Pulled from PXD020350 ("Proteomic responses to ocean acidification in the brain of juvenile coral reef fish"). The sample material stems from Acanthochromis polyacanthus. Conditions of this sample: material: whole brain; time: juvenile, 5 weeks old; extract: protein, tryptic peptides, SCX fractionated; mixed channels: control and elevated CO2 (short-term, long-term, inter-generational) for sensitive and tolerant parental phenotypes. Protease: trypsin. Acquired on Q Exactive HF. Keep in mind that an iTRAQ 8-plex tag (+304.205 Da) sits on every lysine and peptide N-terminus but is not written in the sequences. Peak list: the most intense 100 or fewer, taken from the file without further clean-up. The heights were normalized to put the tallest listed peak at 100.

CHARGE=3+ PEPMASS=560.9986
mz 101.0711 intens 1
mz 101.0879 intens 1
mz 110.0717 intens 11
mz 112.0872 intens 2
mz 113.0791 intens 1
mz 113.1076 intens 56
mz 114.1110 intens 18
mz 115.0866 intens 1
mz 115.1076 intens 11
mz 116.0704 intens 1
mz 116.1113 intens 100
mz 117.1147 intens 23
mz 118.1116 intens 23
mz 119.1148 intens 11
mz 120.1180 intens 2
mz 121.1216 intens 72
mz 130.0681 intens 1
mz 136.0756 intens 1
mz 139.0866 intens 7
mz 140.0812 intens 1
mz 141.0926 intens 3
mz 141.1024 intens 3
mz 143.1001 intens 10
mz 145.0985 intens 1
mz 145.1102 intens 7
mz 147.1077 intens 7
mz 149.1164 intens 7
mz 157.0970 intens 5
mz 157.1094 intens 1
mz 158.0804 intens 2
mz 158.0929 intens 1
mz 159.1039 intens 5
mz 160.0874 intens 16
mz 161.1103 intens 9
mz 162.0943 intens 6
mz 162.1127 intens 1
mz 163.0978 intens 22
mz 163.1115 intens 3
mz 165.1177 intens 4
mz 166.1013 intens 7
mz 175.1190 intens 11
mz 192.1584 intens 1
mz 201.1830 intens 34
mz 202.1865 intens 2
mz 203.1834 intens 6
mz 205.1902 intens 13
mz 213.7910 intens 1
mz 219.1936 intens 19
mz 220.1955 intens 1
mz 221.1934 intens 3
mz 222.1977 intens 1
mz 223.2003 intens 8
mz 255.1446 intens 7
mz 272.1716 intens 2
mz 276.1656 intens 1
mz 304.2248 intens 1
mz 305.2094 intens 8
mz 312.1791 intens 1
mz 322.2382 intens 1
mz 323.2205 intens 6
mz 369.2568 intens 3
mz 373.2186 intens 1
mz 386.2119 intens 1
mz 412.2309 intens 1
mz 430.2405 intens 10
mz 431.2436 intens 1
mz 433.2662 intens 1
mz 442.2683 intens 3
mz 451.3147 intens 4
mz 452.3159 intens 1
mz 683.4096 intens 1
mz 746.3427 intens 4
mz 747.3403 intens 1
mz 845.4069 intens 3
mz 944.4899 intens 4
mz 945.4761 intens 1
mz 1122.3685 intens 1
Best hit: KVVSNDGTPR, probability 99%
Formula: C58[13C]14H125N21[15N]2O22
Precursor mass error: -2.4 ppm
Bonds covered: 7 of 9
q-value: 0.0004
From protein: Uncharacterized protein (A0A3Q1FV78)
Location: 97-106
Species: Acanthochromis polyacanthus
Neutral mass: 1679.974 Da
Order taken from the database: S4-D6
Ions assigned: {"175.1190": "y1", "272.1716": "y2", "373.2186": "y3", "430.2405": "y4", "746.3427": "y7", "845.4069": "y8", "369.2568": "b1++", "157.1094": "y1-H2O", "158.0929": "y1-NH3", "255.1446": "y2-NH3", "412.2309": "y4-H2O", "112.0872": "Imm-R-NH3", "113.1076": "reporter", "114.1110": "reporter", "115.1076": "reporter", "116.1113": "reporter", "117.1147": "reporter", "118.1116": "reporter", "119.1148": "reporter", "120.1180": "reporter", "121.1216": "reporter", "431.2436": "y4 iso1", "747.3403": "y7 iso1"}